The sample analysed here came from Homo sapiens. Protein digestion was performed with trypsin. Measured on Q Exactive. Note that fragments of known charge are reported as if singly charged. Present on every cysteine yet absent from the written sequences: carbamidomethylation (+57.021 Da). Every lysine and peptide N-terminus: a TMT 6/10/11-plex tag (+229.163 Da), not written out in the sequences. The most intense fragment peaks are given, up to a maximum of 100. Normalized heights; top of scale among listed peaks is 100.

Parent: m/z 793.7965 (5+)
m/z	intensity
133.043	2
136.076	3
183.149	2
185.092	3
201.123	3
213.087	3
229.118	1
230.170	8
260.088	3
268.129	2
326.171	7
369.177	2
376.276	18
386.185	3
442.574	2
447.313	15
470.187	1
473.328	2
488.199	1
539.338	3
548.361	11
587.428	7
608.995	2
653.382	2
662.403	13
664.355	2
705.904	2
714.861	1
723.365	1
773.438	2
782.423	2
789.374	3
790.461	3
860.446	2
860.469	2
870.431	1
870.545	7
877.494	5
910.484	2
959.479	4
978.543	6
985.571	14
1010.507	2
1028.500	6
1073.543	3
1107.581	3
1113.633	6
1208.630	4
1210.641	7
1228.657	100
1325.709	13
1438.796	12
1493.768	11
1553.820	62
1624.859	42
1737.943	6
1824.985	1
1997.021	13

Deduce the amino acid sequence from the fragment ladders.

Converting the precursor at m/z 793.7965 (5+) to neutral mass gives 3963.946 Da.

The y ladder begins at 19.018 (water plus a proton) and is read from the C-terminus:
y1 376.276: +357.258 = K(+229.16)
y2 447.313: +71.037 = A
y3 548.361: +101.048 = T
y4 662.403: +114.042 = N
y5 790.461: +128.058 = Q
y6 877.494: +87.033 = S
y7 978.543: +101.049 = T
y8 1107.581: +129.038 = E
y9 1208.630: +101.049 = T
y 1493.768: +285.138 = a gap consistent with E + R, or V + W
Last y ion to whole peptide (MH+): 2471.19 = a stretch of undetermined residues

b ladder, starting at 1.007 for a proton, read from the N-terminus:
b1 587.428: +586.421 = K(+229.16) with the terminal +229.16
b 870.545: +283.117 = a gap consistent with P + W
b 985.571: +115.026 = D
b 1113.633: +128.062 = Q
b 1228.657: +115.024 = D
b 1325.709: +97.052 = P
b 1438.796: +113.087 = L/I
b 1553.820: +115.024 = D
b 1624.859: +71.039 = A
b 1737.943: +113.084 = L/I
b 1824.985: +87.042 = S
b 1997.021: +172.036 = a gap consistent with D + G

Between the cleavages of b 1997.021 and y 1493.768, by the precursor mass: 475.17 = a stretch of undetermined residues

Sequence with mass gaps: K[gap 283.117]DQDPLDALS[gap 172.036][gap 475.17][gap 285.138]TETSQNTAK. Read L as L or I.

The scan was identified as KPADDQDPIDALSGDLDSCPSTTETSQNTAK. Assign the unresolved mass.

The gap of 283.117 is PAD, calculated 283.117.
The gap of 172.036 is GD, calculated 172.048.
The gap of 475.17 is LDSC(+57.02), calculated 475.174.
The gap of 285.138 is PST, calculated 285.132.
Its calculated mass is 3963.946 Da, and the precursor gives 3963.946.

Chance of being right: 0.99
Matched peaks:
  133.043 imm C(cam)
  185.092 int PS
  201.123 int LS
  213.087 int DP
  229.118 int ID
  230.170 cleaved tag
  260.088 int SGD
  326.171 int DPI
  376.276 y1
  447.313 y2
  548.361 y3
  587.428 b1
  662.403 y4
  773.438 y5-NH3
  790.461 y5
  860.469 y6-NH3
  870.545 b4
  877.494 y6
  978.543 y7
  985.571 b5
  1107.581 y8
  1113.633 b6
  1208.630 y9
  1210.641 b7-H2O
  1228.657 b7
  1325.709 b8
  1438.796 b9
  1493.768 y12
  1553.820 b10
  1624.859 b11
  1737.943 b12
  1824.985 b13
  1997.021 b15